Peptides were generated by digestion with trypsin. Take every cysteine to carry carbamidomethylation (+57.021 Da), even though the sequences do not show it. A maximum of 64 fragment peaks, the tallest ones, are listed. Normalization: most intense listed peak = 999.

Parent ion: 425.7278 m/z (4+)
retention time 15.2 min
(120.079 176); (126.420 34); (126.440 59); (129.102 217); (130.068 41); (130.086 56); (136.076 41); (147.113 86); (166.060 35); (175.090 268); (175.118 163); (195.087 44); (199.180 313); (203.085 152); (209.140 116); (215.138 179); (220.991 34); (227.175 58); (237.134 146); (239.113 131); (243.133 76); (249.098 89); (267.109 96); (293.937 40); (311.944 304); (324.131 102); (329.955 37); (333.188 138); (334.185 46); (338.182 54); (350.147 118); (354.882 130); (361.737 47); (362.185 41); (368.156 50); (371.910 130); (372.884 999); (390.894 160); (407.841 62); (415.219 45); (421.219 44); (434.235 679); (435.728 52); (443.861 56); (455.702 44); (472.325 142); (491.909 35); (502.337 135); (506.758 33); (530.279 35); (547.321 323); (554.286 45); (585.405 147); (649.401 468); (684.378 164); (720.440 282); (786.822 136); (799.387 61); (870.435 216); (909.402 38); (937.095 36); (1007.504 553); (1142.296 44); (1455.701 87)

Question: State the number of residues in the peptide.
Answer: It has 15 residues.

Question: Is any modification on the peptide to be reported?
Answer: Nope.

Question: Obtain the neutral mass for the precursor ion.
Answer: 1698.882 Da. Working: subtract the proton mass 1.00728 from the m/z, then multiply by 4.

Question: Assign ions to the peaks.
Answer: [(175.118, "y1"), (199.180, "a2"), (227.175, "b2"), (324.131, "internal HAD"), (333.188, "y3"), (338.182, "internal THV"), (350.147, "internal ETH-18"), (368.156, "internal ETH"), (415.219, "y11(3+)"), (421.219, "precursor-18(4+)"), (434.235, "y4"), (435.728, "y8(2+)"), (491.909, "y13(3+)"), (547.321, "y5"), (684.378, "y6"), (870.435, "y8"), (1007.504, "y9"), (1455.701, "y13-18")]

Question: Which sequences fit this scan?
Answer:
  ILETHVHADHLTASR | 99%

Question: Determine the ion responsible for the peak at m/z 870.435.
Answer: It is y8 at m/z 870.435: the last 8 residues (ADHLTASR), charge 1+.